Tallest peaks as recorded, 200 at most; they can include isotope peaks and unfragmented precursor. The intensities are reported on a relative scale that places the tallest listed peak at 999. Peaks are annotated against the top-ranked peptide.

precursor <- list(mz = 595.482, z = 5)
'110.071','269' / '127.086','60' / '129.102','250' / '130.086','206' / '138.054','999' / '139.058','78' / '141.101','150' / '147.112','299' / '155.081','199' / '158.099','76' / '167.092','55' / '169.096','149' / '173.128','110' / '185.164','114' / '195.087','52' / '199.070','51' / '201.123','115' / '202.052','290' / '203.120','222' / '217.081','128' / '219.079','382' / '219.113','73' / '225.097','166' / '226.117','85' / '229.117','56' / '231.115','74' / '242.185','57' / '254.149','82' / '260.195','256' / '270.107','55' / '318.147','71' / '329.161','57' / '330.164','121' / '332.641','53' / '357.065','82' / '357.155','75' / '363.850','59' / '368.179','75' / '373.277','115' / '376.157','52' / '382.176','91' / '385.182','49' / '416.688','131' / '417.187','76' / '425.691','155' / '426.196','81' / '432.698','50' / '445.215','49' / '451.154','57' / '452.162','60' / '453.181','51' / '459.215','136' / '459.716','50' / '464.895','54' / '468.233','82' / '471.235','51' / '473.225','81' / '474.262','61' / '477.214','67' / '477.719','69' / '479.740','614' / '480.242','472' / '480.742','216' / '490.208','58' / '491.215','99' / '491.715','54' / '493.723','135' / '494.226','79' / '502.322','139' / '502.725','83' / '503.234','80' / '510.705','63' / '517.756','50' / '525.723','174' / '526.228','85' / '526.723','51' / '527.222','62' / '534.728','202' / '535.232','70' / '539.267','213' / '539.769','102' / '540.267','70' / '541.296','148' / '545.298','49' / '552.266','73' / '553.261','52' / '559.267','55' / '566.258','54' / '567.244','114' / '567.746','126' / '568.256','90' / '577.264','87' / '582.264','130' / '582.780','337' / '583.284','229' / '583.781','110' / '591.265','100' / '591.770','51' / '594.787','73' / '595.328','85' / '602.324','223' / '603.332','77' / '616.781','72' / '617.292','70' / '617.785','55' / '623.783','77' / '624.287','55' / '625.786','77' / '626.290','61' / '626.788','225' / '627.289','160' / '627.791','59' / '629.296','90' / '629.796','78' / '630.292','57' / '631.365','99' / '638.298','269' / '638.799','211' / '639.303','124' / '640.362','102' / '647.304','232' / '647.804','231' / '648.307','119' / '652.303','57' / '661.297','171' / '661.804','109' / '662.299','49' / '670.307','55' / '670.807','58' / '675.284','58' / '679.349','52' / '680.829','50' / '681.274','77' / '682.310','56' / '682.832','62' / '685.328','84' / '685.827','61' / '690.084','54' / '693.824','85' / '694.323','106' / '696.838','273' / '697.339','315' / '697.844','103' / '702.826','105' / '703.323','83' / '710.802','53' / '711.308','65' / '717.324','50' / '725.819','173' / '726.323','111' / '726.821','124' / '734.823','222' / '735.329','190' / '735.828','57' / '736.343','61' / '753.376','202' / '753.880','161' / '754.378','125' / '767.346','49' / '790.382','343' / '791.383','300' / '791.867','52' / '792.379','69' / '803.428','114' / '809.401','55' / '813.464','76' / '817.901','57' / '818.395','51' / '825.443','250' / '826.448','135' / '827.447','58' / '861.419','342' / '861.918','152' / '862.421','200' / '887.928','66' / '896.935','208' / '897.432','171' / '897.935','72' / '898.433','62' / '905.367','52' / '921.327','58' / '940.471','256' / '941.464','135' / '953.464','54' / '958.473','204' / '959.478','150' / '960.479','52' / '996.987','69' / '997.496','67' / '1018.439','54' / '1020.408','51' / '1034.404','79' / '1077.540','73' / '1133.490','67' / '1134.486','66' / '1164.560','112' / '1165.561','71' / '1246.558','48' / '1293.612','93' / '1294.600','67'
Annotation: Imm-H (110.071), y1-18 (129.102), y1-17 (130.086), y1 (147.112), b2-64 (155.081), internal GH-28 (167.092), internal SL-28 (173.128), internal GH (195.087), internal SE-18 (199.070), internal SL (201.123), internal SE (217.081), b2 (219.079), internal SH (225.097), internal VE (229.117), y2-18 (242.185), b3-64 (254.149), y2 (260.195), b3 (318.147), internal SEL (330.164), y3 (373.277), y12^3 (464.895), b10^2 (491.215), b10^2 isotope (491.715), y4 (502.322), b11-18^2 (525.723), b11-18^2 isotope (526.228), b11^2 (534.728), b11^2 isotope (535.232), y9^2 (539.267), y9^2 isotope (539.769), y9^2 2nd isotope (540.267), b12-18^2 (582.264), y10^2 (582.780), y10^2 isotope (583.284), y10^2 2nd isotope (583.781), b12^2 (591.265), b12^2 isotope (591.770), b13^2 (626.788), b13^2 isotope (627.289), b13^2 2nd isotope (627.791), y5 (631.365), y11-18^2 (638.298), y11-18^2 isotope (638.799), y11-18^2 2nd isotope (639.303), y11^2 (647.304), y11^2 isotope (647.804), y11^2 2nd isotope (648.307), b7-64 (652.303), b14-18^2 (661.297), b14-18^2 isotope (661.804), b14^2 (670.307), b14^2 isotope (670.807), y12^2 (696.838), y12^2 isotope (697.339), y12^2 2nd isotope (697.844), b15-18^2 (725.819), b15-18^2 isotope (726.323), b15-18^2 2nd isotope (726.821), b15^2 (734.823), b15^2 isotope (735.329), b15^2 2nd isotope (735.828), y13^2 (753.376), y13^2 isotope (753.880), y13^2 2nd isotope (754.378), y14^2 (817.901), y14^2 isotope (818.395), y7 (825.443), y7 isotope (826.448), y7 2nd isotope (827.447), y15^2 (861.419), y15^2 isotope (861.918), y15^2 2nd isotope (862.421), y16-18^2 (887.928), y16^2 (896.935), y16^2 isotope (897.432), y16^2 2nd isotope (897.935), y16^2 3rd isotope (898.433), y8 (940.471), y18^2 (996.987), y18^2 isotope (997.496), y10 (1164.560), y10 isotope (1165.561), y11 (1293.612)
Candidate sequences:
* AM[Oxidation]VSSHSAGHSLASELVESHDGHEEIIK (confidence 99%)

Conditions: Sample species: Homo sapiens. Ions fragmented via HCD.